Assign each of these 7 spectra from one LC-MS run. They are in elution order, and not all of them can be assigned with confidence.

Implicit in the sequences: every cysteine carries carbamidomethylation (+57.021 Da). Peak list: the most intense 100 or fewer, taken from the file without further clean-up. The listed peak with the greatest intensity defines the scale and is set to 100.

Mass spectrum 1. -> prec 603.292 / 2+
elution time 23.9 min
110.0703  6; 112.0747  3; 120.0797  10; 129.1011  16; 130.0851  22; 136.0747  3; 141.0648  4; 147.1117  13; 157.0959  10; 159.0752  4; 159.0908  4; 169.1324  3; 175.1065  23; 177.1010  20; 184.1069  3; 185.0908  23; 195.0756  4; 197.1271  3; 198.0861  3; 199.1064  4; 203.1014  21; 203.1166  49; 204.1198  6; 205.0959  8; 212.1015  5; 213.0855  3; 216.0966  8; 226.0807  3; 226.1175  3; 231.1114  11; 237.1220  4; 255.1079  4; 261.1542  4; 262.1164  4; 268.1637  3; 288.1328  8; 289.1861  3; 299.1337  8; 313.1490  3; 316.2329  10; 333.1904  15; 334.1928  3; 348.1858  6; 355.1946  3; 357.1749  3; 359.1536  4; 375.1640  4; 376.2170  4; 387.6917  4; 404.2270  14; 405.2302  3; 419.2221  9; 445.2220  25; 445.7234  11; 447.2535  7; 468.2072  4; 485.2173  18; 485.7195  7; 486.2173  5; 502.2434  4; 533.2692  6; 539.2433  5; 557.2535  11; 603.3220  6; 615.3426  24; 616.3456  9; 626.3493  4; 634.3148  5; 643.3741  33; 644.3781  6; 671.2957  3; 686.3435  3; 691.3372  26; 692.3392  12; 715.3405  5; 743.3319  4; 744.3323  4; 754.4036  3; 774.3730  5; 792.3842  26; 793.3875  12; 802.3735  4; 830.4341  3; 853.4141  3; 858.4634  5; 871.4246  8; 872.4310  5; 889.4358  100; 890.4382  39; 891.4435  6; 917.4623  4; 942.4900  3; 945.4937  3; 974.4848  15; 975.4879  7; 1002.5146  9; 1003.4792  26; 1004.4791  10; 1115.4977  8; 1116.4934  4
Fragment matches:
y1-H2O+: 129.1011
y1-NH3+: 130.0851
TG-H2O internal: 141.0648
y1+: 147.1117
TG internal: 159.0752
imm W: 159.0908
a2+: 175.1065
NP-CO internal: 184.1069
b2-H2O+: 185.0908
TN-H2O internal: 198.0861
PT internal: 199.1064
b2+: 203.1014
NP internal: 212.1015
TN internal: 216.0966
b3-H2O+: 299.1337
TNP internal: 313.1490
y2+: 333.1904
y2+ 13C: 334.1928
PTGT internal: 357.1749
GTEA internal: 359.1536
y7-H2O++: 387.6917
y3+: 404.2270
y3+ 13C: 405.2302
y8++: 445.2220
y8++ 13C: 445.7234
PTGTE internal: 486.2173
y9++: 502.2434
y4+: 533.2692
PTGTEA internal: 557.2535
y5+: 634.3148
y6+: 691.3372
y6+ 13C: 692.3392
y7-H2O+: 774.3730
y7+: 792.3842
y7+ 13C: 793.3875
y8-H2O+: 871.4246
y8-H2O+ 13C: 872.4310
y8+: 889.4358
y8+ 13C: 890.4382
y8+ 13C2: 891.4435
y9+: 1003.4792
y9+ 13C: 1004.4791
Peptide: TTNPTGTEAWK (firm)
Mods: none; Calculated mass: 1204.5724 Da; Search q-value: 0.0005; Precursor neutral mass: 1204.569 Da

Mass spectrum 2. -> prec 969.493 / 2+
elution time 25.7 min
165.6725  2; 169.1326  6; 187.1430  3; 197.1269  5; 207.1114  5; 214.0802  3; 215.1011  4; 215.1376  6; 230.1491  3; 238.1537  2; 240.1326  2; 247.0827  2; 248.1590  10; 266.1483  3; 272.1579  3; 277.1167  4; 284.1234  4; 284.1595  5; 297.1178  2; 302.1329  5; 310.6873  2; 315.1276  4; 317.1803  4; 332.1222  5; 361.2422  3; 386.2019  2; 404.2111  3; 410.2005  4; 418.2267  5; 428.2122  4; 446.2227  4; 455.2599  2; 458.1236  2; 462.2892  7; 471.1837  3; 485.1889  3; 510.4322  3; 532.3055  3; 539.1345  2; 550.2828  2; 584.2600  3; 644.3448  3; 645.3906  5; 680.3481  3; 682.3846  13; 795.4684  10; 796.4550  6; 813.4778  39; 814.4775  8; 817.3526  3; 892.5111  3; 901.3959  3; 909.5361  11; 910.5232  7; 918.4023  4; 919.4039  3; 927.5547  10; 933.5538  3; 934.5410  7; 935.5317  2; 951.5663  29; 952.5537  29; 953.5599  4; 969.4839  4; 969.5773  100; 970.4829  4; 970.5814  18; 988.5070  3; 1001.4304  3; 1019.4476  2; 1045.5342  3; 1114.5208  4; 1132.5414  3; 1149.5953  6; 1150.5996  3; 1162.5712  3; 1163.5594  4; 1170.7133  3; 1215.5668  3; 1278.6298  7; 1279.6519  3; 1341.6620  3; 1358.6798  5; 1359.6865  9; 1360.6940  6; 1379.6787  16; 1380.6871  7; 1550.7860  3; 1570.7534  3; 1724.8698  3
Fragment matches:
a2+: 187.1430
b2-H2O+: 197.1269
b2+: 215.1376
y2-H2O+: 230.1491
y2+: 248.1590
b3-H2O+: 284.1595
y3+: 361.2422
a5+: 418.2267
b5-H2O+: 428.2122
b5+: 446.2227
y4+: 462.2892
y9-NH3+: 1045.5342
y10+: 1149.5953
y10+ 13C: 1150.5996
y11+: 1278.6298
y12+: 1379.6787
y12+ 13C: 1380.6871
Peptide: ITSSGITESH[+15.9949]PHNVTITK (speculative); alternatively ITSSGITESHPH[+15.9949]NVTITK (speculative)
Too few site-determining ions to place the modification firmly.
Precursor neutral mass: 1936.971 Da

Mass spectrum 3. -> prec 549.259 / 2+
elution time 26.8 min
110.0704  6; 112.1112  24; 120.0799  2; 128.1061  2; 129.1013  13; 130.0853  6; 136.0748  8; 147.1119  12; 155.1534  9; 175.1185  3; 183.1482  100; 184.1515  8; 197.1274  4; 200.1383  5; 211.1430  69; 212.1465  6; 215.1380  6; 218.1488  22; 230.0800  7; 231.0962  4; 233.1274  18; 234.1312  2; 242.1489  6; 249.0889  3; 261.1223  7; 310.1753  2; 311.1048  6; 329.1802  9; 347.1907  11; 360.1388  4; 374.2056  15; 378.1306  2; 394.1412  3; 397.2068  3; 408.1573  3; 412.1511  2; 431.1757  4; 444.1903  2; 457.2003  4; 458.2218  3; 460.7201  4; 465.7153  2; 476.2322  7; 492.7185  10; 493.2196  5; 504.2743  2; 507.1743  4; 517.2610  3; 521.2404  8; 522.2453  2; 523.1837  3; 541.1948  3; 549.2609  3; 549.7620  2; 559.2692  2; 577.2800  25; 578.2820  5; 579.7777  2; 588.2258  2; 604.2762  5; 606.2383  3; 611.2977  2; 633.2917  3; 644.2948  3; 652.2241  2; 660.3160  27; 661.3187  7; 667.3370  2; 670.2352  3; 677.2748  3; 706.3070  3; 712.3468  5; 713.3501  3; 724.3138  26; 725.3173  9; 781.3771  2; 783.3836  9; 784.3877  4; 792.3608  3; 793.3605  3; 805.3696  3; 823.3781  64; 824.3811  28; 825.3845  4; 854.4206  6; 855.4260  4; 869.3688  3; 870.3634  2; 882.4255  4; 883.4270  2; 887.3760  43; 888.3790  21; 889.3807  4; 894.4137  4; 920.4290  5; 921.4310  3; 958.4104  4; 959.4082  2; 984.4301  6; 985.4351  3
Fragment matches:
a1+: 112.1112
y1-H2O+: 129.1013
y1-NH3+: 130.0853
imm Y: 136.0748
y1+: 147.1119
a2+: 183.1482
a2+ 13C: 184.1515
y2-H2O+: 200.1383
b2+: 211.1430
b2+ 13C: 212.1465
y2+: 218.1488
TE internal: 231.0962
M[+15.9949]T internal: 249.0889
YM[+15.9949] internal: 311.1048
y3-H2O+: 329.1802
y3+: 347.1907
TEE internal: 360.1388
b3+: 374.2056
M[+15.9949]TE internal: 378.1306
YM[+15.9949]T-H2O internal: 394.1412
YM[+15.9949]T internal: 412.1511
TEEA internal: 431.1757
y7++: 444.1903
y4-H2O+: 458.2218
y4+: 476.2322
M[+15.9949]TEE internal: 507.1743
parent-CH4SO++: 517.2610
b4+: 521.2404
b4+ 13C: 522.2453
YM[+15.9949]TE internal: 541.1948
parent++: 549.2609
parent++ 13C: 549.7620
y5-H2O+: 559.2692
y5+: 577.2800
y5+ 13C: 578.2820
b5-H2O+: 604.2762
y6-CH4SO+: 660.3160
y6-CH4SO+ 13C: 661.3187
y6-H2O+: 706.3070
y6+: 724.3138
y6+ 13C: 725.3173
y7-CH4SO+: 823.3781
y7-CH4SO+ 13C: 824.3811
y7-CH4SO+ 13C2: 825.3845
y7-H2O+: 869.3688
y7+: 887.3760
y7+ 13C: 888.3790
y7+ 13C2: 889.3807
y8-CH4SO+: 894.4137
y8+: 958.4104
y8+ 13C: 959.4082
Peptide: [+26.0157]-LAYM[+15.9949]TEEAK (fair)
Precursor neutral mass: 1096.503 Da

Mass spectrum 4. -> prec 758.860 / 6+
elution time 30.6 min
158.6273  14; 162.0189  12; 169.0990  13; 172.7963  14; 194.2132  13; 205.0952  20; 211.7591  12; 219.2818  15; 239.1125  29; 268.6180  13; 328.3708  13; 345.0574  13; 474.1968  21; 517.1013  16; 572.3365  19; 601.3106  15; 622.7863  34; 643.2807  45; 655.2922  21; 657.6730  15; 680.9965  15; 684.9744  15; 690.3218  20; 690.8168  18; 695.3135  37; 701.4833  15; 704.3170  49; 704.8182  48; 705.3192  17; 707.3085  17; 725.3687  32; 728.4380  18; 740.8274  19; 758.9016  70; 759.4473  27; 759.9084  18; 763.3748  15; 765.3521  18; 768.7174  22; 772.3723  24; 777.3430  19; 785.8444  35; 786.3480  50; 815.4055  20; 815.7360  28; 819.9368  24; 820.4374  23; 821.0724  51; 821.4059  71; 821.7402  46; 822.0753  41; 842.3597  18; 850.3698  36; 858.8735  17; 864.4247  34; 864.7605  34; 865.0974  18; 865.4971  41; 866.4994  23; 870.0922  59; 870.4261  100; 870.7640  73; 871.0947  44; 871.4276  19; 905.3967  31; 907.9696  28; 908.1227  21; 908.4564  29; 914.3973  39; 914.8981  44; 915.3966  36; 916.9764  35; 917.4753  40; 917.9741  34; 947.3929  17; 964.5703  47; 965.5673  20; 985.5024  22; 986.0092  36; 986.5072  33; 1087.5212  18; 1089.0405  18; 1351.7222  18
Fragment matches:
GF internal: 205.0952
b2+: 239.1125
FYY internal: 474.1968
y5+: 572.3365
b11++: 622.7863
b5+: 643.2807
b12-H2O++: 695.3135
b12++: 704.3170
b12++ 13C: 704.8182
b12++ 13C2: 705.3192
y19+++: 725.3687
y6+: 728.4380
b13++: 785.8444
b13++ 13C: 786.3480
y14++: 819.9368
y14++ 13C: 820.4374
y22+++: 821.0724
y22+++ 13C: 821.4059
y22+++ 13C2: 821.7402
y22+++ 13C3: 822.0753
b14++: 850.3698
y7+: 865.4971
y7+ 13C: 866.4994
y23+++: 870.0922
y23+++ 13C: 870.4261
y23+++ 13C2: 870.7640
y23+++ 13C3: 871.0947
b15-H2O++: 905.3967
y16-H2O++: 907.9696
b15++: 914.3973
b15++ 13C: 914.8981
b15++ 13C2: 915.3966
y16++: 916.9764
y16++ 13C: 917.4753
y16++ 13C2: 917.9741
y8+: 964.5703
y8+ 13C: 965.5673
y17++: 985.5024
y17++ 13C: 986.0092
y17++ 13C2: 986.5072
y11+: 1351.7222
Peptide: HTQFEKPN[+0.9840]GGFYYEQLFGTEGFHGHSSLSYHVHRPTQVK (fair)
Precursor neutral mass: 4547.116 Da

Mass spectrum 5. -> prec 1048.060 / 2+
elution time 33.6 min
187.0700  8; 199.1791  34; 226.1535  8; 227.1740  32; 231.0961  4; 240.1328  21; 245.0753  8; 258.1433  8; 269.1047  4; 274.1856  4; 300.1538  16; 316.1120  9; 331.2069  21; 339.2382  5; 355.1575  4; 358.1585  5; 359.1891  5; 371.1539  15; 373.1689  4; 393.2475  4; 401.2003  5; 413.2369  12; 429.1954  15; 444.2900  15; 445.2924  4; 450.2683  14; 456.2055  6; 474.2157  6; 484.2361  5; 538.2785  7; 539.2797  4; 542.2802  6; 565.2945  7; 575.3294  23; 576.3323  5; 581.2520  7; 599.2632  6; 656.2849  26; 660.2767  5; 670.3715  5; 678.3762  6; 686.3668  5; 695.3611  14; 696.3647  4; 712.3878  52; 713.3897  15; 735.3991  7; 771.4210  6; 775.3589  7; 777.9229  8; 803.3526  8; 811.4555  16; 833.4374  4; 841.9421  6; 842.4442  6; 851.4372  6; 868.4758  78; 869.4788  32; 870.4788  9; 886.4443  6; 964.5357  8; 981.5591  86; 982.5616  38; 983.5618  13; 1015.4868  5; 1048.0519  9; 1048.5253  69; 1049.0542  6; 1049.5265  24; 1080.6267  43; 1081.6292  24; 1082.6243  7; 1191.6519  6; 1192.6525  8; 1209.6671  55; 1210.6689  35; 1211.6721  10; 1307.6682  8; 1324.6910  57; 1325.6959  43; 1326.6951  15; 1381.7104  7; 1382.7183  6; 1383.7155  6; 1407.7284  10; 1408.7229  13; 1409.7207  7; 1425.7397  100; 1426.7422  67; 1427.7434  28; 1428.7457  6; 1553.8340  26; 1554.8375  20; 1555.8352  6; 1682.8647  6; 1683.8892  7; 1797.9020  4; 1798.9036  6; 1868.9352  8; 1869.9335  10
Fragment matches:
AD internal: 187.0700
a2+: 199.1791
b2+: 227.1740
EK-H2O internal: 240.1328
DE internal: 245.0753
EK internal: 258.1433
HM internal: 269.1047
y2+: 274.1856
LAD internal: 300.1538
ADE internal: 316.1120
y3+: 331.2069
DEK-H2O internal: 355.1575
EKT internal: 359.1891
DEK internal: 373.1689
b4+: 413.2369
LADE internal: 429.1954
y4+: 444.2900
y4+ 13C: 445.2924
DEKT internal: 474.2157
b5+: 542.2802
y5+: 575.3294
y5+ 13C: 576.3323
b6+: 670.3715
y6-NH3+: 695.3611
y6-NH3+ 13C: 696.3647
y6+: 712.3878
y6+ 13C: 713.3897
b7+: 771.4210
y7+: 811.4555
y15++: 841.9421
y15++ 13C: 842.4442
y8+: 868.4758
y8+ 13C: 869.4788
y8+ 13C2: 870.4788
b8+: 886.4443
y9-NH3+: 964.5357
y9+: 981.5591
y9+ 13C: 982.5616
y9+ 13C2: 983.5618
b9+: 1015.4868
parent++: 1048.0519
y10+: 1080.6267
y10+ 13C: 1081.6292
y10+ 13C2: 1082.6243
y11-H2O+: 1191.6519
y11-NH3+: 1192.6525
y11+: 1209.6671
y11+ 13C: 1210.6689
y11+ 13C2: 1211.6721
y12-NH3+: 1307.6682
y12+: 1324.6910
y12+ 13C: 1325.6959
y12+ 13C2: 1326.6951
b13+: 1383.7155
y13-H2O+: 1407.7284
y13-NH3+: 1408.7229
y13-NH3+ 13C: 1409.7207
y13+: 1425.7397
y13+ 13C: 1426.7422
y13+ 13C2: 1427.7434
y13+ 13C3: 1428.7457
y14+: 1553.8340
y14+ 13C: 1554.8375
y14+ 13C2: 1555.8352
y15+: 1682.8647
y16+: 1797.9020
y16+ 13C: 1798.9036
y17+: 1868.9352
y17+ 13C: 1869.9335
Peptide: ILADEKTDEVLGVHMIGAR[+28.0313] (good)
Mods: dimethylation on R19; Calculated mass: 2094.1143 Da; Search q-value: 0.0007; Precursor neutral mass: 2094.105 Da

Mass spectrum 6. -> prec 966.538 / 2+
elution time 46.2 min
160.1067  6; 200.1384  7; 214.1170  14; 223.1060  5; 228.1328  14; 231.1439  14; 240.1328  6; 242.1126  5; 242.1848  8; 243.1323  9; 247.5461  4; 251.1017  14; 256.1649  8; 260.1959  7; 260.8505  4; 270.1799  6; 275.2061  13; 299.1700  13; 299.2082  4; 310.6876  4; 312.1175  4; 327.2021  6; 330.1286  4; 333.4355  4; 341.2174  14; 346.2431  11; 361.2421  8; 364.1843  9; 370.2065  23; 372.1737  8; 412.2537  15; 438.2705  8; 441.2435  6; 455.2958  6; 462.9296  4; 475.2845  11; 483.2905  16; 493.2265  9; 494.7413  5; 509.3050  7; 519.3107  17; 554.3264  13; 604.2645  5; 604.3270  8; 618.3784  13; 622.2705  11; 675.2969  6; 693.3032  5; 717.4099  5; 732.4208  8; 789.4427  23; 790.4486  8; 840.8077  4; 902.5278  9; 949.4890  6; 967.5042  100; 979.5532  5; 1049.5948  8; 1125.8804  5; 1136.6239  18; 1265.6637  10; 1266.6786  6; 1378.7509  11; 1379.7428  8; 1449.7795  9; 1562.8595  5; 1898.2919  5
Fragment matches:
b3+: 214.1170
y2-H2O+: 242.1848
y2+: 260.1959
AAK[+27.9949] internal: 299.1700
AK[+27.9949]L internal: 341.2174
y3+: 361.2421
b4+: 370.2065
AAK[+27.9949]L internal: 412.2537
a5+: 455.2958
b5+: 483.2905
y5+: 519.3107
b6+: 554.3264
y6+: 618.3784
y7+: 732.4208
y8+: 789.4427
y8+ 13C: 790.4486
y9+: 902.5278
y10+: 1049.5948
y11+: 1136.6239
y12+: 1265.6637
y13+: 1378.7509
y13+ 13C: 1379.7428
y14+: 1449.7795
y15+: 1562.8595
Peptide: AAAK[+27.9949]LALESFLGNVGTTLK (fair); alternatively [+27.9949]-AAAKLALESFLGNVGTTLK (speculative)
Too few site-determining ions to place the modification firmly.
Precursor neutral mass: 1931.061 Da

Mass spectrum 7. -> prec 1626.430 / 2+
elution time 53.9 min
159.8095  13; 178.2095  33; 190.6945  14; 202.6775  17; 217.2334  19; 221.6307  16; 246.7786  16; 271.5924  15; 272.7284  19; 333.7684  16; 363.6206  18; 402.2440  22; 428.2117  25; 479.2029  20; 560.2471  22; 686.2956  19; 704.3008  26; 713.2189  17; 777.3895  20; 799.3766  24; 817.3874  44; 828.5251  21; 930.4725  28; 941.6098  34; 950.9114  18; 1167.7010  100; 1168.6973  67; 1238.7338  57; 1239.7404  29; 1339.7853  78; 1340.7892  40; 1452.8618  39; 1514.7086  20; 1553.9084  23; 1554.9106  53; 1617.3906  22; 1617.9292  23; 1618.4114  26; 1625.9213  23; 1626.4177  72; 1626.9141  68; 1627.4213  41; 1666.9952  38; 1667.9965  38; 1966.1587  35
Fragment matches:
y4+: 402.2440
b5-H2O+: 428.2117
b7-H2O+: 686.2956
b7+: 704.3008
b8-H2O+: 799.3766
b8+: 817.3874
y8+: 828.5251
b9+: 930.4725
y9+: 941.6098
y11+: 1167.7010
y11+ 13C: 1168.6973
y12+: 1238.7338
y12+ 13C: 1239.7404
y13+: 1339.7853
y13+ 13C: 1340.7892
y14+: 1452.8618
y15+: 1553.9084
y15+ 13C: 1554.9106
parent-NH3++: 1617.3906
parent++: 1625.9213
parent++ 13C: 1626.4177
parent++ 13C2: 1626.9141
parent++ 13C3: 1627.4213
y16+: 1666.9952
y16+ 13C: 1667.9965
Peptide: SAVSTEELLIDKANLLTLTAPELTVLLGGLR at M+1 (good)
Mods: none; Calculated mass: 3249.8436 Da; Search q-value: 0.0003; Precursor neutral mass: 3250.845 Da (M+1 peak)

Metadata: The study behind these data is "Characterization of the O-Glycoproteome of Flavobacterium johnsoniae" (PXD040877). Sampled organism(s): Flavobacterium johnsoniae UW101. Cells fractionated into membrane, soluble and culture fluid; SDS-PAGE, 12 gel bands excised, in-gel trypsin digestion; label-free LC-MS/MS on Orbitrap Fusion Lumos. The sample: strain: UW101; material: soluble fraction; extract: SDS-PAGE gel bands, trypsin digest. The digest was prepared with trypsin. Run on Orbitrap Fusion Lumos.